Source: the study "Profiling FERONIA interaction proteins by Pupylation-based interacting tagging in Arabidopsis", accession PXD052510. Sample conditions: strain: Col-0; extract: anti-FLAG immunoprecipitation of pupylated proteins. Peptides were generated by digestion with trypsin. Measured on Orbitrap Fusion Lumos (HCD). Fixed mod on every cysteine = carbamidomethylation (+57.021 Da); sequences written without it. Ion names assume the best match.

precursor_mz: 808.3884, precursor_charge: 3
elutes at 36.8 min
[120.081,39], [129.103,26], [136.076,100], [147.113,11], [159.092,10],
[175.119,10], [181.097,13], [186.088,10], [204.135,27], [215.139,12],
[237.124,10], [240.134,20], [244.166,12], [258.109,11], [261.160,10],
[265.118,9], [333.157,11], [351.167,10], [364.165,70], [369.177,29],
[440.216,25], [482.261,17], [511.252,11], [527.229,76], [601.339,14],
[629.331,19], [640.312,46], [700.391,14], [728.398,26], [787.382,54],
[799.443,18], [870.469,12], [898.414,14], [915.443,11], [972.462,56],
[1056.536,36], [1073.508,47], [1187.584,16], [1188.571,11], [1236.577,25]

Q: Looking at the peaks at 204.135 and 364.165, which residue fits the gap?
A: Between the peaks lies a gap of 160.030, matching cysteine (C) with carbamidomethylation, for which the residue mass is 160.031.

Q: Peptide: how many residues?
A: Residues: 21.

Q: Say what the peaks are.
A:
ion	m/z
y1	147.113
y2	204.135
y3	364.165
y4	527.229
y5	640.312
y6	787.382
y7	915.443
y8	972.462
y9	1073.508
y10	1236.577
b2	240.134
b3	369.177
b4	482.261
b5	629.331
b6	728.398
b7	799.443
b8	870.469
b10	1056.536
b11	1187.584
y1-H2O	129.103
y7-NH3	898.414
b3-H2O	351.167
a5	601.339
internal GQ	186.088
internal YT-CO	237.124
internal AEG	258.109
internal LF	261.160
internal YT	265.118
internal GQF	333.157
immonium F	120.081
immonium Y	136.076

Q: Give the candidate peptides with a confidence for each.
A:
- (pyro)-QKELFVAAEGMYTGQFLYCGK (prob. 0.99)